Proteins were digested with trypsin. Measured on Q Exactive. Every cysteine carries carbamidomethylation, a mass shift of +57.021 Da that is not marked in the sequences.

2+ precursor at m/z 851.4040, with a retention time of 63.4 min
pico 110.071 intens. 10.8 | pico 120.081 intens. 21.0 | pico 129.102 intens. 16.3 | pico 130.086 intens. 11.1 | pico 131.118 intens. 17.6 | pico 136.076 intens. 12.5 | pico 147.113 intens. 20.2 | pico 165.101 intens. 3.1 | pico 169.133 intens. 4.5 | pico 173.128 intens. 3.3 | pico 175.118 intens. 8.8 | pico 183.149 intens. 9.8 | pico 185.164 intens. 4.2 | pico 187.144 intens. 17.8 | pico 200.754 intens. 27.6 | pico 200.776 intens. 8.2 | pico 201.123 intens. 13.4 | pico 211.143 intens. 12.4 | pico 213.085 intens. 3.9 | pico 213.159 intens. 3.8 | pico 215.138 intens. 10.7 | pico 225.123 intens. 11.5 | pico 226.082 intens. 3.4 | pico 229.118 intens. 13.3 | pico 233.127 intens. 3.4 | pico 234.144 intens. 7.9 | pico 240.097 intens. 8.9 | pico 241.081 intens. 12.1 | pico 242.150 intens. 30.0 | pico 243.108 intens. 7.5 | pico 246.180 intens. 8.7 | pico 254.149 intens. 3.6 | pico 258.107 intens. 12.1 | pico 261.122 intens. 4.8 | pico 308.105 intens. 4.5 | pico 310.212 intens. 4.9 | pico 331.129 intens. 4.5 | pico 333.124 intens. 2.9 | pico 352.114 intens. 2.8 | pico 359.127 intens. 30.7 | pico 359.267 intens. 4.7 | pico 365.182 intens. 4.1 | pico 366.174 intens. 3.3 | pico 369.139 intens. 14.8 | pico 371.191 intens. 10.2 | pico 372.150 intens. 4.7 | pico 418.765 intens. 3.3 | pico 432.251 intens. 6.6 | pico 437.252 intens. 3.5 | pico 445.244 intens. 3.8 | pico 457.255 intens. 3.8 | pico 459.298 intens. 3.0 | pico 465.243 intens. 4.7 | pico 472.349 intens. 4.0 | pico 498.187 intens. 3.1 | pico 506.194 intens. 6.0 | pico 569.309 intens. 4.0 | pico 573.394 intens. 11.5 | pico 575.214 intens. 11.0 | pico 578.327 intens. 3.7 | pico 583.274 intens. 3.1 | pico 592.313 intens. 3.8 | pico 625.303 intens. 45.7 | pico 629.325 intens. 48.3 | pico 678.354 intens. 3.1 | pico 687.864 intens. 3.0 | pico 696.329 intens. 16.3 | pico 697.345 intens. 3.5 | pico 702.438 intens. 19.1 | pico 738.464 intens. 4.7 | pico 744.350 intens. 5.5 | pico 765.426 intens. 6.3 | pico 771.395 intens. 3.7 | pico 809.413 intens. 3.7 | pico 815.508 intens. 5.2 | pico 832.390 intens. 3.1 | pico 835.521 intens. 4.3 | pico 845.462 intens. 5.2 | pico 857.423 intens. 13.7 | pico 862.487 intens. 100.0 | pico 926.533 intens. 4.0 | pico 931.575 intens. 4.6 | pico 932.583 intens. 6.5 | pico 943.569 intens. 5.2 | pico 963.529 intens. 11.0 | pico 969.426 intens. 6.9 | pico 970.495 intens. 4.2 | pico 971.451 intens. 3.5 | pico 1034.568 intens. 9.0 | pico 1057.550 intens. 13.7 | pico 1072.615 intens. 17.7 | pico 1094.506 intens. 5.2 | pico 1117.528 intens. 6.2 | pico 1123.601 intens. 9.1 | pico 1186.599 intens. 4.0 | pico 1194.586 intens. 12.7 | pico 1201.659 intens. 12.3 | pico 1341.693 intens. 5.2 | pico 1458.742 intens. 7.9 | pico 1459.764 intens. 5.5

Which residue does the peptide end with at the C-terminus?
Lysine (K)

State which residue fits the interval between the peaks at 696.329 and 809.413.
The gap comes to 113.084. The residue that fits is leucine or isoleucine (L/I), residue mass 113.084.

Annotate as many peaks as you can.
147.113 is y1, 234.144 is y2, 365.182 is y3, 625.303 is y5, 696.329 is y6, 809.413 is y7, 744.350 is y12^2+, 215.138 is b2, 129.102 is y1-H2O, 130.086 is y1-NH3, 187.144 is a2, 120.081 is immonium F, 136.076 is immonium Y

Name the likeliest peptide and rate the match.
TLNQEFCLAPYMSK, 0.99

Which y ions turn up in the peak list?
y1, y2, y3, y5, y6, y7 and y12.